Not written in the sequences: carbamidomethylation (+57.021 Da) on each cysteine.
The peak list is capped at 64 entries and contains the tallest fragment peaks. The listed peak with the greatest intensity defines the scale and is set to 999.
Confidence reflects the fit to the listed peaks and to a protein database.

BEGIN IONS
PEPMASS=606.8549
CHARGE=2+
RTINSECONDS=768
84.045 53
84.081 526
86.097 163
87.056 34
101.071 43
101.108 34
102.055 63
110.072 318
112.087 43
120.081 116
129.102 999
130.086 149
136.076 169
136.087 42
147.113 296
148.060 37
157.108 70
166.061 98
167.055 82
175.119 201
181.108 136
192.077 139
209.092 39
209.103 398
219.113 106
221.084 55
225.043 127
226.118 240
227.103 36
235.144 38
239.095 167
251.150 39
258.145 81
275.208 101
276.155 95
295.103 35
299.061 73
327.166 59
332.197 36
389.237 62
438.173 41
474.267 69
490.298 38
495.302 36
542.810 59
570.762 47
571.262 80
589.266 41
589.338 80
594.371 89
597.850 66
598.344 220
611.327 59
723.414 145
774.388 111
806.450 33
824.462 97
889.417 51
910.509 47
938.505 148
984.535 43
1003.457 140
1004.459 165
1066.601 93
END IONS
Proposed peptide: RPQLVETNKK (0.99)
Mods: none
Molecular formula: C52H93N17O16
Monoisotopic mass: 1211.6986 Da
Error: -2.8 ppm
Bond coverage: 6 of 9
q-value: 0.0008
Protein match: Ketoisovalerate oxidoreductase subunit VorA (VOR) (2-oxoisovalerate oxidoreductase alpha chain) (2-oxoisovalerateferredoxin reductase subunit alpha) (COPRO5265_0787, B5Y8N7)
Protein positions: 160-169
Species: Coprothermobacter proteolyticus
Order not fixed by the main ion series: R1-L4
Assignments: y1-H2O+ 129.102, imm. K-NH3 84.081, y1+ 147.113, p-NH3++ 598.344, imm. L/I 86.097, y1-NH3+ 130.086, b8+ 938.505, b6+ 723.414, y2+ 275.208, b7+ 824.462, b9+ 1066.601, b5+ 594.371, p-H2O++ 597.850, imm. E 102.055, imm. E-H2O 84.045, a8+ 910.509, imm. R-NH3 112.087, imm. Q 101.071, y4+ 490.298, b4+ 495.302, imm. K 101.108, imm. N 87.056, b7-H2O+ 806.450

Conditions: Protein digestion was performed with trypsin. MS/MS on Q Exactive, fragmentation by HCD.